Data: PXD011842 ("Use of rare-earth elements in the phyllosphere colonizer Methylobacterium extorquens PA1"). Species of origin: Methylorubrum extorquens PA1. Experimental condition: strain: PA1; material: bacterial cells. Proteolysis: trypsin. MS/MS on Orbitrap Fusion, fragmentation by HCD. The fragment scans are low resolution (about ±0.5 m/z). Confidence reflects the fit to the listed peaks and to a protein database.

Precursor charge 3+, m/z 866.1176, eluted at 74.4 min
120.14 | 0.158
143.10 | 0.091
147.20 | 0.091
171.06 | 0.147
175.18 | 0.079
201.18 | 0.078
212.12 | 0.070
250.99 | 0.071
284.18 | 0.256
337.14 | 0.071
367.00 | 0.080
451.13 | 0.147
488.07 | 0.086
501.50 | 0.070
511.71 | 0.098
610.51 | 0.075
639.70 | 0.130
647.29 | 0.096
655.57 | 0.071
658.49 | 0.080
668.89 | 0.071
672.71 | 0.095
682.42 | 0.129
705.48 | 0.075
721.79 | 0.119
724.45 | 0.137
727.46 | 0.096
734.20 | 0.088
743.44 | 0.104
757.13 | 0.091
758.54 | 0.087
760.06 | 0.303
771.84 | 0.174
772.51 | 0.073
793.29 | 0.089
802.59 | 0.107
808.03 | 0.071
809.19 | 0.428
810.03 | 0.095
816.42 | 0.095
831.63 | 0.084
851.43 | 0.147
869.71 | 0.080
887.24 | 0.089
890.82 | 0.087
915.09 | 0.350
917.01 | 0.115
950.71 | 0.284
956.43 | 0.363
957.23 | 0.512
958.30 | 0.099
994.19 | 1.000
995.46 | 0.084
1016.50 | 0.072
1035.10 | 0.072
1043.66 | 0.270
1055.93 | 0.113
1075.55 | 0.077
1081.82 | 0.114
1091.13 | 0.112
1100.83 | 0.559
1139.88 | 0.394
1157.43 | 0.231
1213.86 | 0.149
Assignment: AVLLNVSAPFHC[Carbamidomethyl]ALMAPAAEAMRR
Confidence in the match: 99%
Modified residues: carbamidomethylation on C12
Formula: C113H186N34O30S3
Monoisotopic mass: 2595.3236 Da
Intensity explained: 42%
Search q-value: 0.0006
From protein: Malonyl CoA-acyl carrier protein transacylase (fabD, A0AAX3WK24)
Position in protein: 194-217
Organism: Methylorubrum extorquens
Order not shown by the fragments: A1-V2, P9-F10, A13-R23
Assigned peaks: 120.14 (Imm-F), 143.10 (a2), 171.06 (b2), 175.18 (y1), 284.18 (b3), 655.57 (b12^2+), 724.45 (y13^2+), 734.20 (y20^3+), 771.84 (y21^3+), 793.29 (y14^2+), 915.09 (y16^2+), 950.71 (y17^2+), 994.19 (y18^2+), 995.46 (b10-NH3), 1043.66 (y19^2+), 1100.83 (y20^2+), 1157.43 (y21^2+), 1213.86 (y22^2+)